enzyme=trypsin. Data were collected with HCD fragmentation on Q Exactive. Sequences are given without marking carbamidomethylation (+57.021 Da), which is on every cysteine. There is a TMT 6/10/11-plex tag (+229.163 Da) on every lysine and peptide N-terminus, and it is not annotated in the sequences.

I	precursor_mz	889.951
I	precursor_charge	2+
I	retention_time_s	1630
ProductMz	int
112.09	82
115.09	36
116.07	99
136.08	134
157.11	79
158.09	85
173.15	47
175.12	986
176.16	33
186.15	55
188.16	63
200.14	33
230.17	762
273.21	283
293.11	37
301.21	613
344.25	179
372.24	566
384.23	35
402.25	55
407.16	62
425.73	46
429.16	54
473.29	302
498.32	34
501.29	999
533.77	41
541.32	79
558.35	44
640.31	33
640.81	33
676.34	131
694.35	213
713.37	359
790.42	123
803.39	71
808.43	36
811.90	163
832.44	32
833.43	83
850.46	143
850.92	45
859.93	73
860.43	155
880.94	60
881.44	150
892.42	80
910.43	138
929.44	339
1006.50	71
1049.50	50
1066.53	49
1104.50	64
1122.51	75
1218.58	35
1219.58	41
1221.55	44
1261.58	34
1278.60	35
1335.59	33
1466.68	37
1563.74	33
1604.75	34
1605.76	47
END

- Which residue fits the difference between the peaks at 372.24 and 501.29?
  Difference 129.05, in line with glutamate (E) (residue mass 129.04).

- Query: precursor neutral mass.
  1777.887 Da [(m/z − 1.00728) × 2].

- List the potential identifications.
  {"AAEPDTDYENLRR": "very strong"}

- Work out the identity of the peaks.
  501.29 -> b3; 175.12 -> y1; 230.17 -> intact tag; 301.21 -> b1; 372.24 -> b2; 713.37 -> b5; 929.44 -> b7; 473.29 -> a3; 273.21 -> a1; 344.25 -> a2; 881.44 -> p-NH3^2+; 850.46 -> y6; 136.08 -> imm Y; 158.09 -> y1-NH3; 833.43 -> y6-NH3; 112.09 -> imm R-NH3; 541.32 -> y4-NH3; 157.11 -> y1-H2O; 407.16 -> int YEN; 880.94 -> p-H2O^2+; 429.16 -> int PDTD; 1049.50 -> y8-NH3; 1066.53 -> y8; 425.73 -> y6^2+; 558.35 -> y4; 1221.55 -> b9; 533.77 -> y8^2+; 293.11 -> int YE; 384.23 -> int NLR; 1278.60 -> y10; 1261.58 -> y10-NH3; 1335.59 -> b10; 832.44 -> y6-H2O

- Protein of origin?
  Ryanodine receptor 1 (Ryr1, E9PZQ0), residues 1326 to 1338.

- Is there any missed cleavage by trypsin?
  The missed-cleavage count is 1, with no cut after R12.